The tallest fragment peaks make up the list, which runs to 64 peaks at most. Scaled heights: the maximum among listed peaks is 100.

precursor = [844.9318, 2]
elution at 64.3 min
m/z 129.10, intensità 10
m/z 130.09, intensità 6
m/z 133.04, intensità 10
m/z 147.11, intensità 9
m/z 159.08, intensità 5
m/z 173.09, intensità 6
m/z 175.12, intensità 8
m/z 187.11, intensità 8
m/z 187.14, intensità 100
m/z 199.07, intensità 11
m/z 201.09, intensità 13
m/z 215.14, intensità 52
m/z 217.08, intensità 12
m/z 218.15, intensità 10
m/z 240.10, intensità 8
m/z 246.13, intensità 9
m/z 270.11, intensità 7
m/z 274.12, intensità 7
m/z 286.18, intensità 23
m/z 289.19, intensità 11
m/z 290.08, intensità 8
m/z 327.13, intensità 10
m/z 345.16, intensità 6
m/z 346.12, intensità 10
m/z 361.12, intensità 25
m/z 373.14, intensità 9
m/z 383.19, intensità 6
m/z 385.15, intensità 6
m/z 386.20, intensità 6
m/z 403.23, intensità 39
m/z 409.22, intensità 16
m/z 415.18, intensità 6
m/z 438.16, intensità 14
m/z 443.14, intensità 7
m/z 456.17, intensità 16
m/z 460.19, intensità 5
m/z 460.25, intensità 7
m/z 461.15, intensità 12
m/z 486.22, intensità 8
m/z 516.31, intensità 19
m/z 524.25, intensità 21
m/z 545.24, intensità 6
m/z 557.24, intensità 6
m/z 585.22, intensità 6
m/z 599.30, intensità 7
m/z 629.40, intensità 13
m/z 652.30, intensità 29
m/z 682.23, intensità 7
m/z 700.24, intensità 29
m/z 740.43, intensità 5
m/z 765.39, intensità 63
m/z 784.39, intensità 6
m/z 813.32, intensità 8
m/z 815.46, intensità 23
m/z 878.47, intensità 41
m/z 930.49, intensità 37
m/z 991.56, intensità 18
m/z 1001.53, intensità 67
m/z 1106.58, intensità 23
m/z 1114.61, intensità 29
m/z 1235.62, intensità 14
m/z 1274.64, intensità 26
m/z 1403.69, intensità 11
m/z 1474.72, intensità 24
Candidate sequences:
- TIAEC(cam)LADE(cam)LINAAK (80%)
- TIAEC(cam)LAD(cam)ELINAAK (10%)
The peaks do not settle the modification site.
Protein: Small ribosomal subunit protein uS7 (RPS5, P46782)
Neutral mass: 1687.849 Da
Fragment annotation (top candidate):
y1 147.11
y2 218.15
y3 289.19
y4 403.23
y5 516.31
y6 629.40
y7 815.46
y8 930.49
y9 1001.53
y10 1114.61
y11 1274.64
y12 1403.69
y13 1474.72
b2 215.14
b3 286.18
y1-H2O 129.10
y1-NH3 130.09
y4-NH3 386.20
b5-H2O 557.24
a2 187.14
int. AE-CO 173.09
int. AE 201.09
int. C(cam)L-CO 246.13
int. C(cam)L 274.12
int. EC(cam) 290.08
int. C(cam)LA 345.16
int. AEC(cam) 361.12
int. ADE(cam) 373.14
int. DE(cam)L 415.18
int. C(cam)LAD 460.19
int. LADE(cam) 486.22
imm. C(cam) 133.04

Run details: Organism(s): Homo sapiens. Recorded for this sample: strain: HEK293T; material: cells; treatment: paclitaxel (mitotic arrest); time: mitosis; medium: DMEM with 10% fetal bovine serum; extract: anti-FLAG immunoprecipitation, in-gel digest. Digestion protease: trypsin. These are HCD spectra acquired on Q Exactive HF.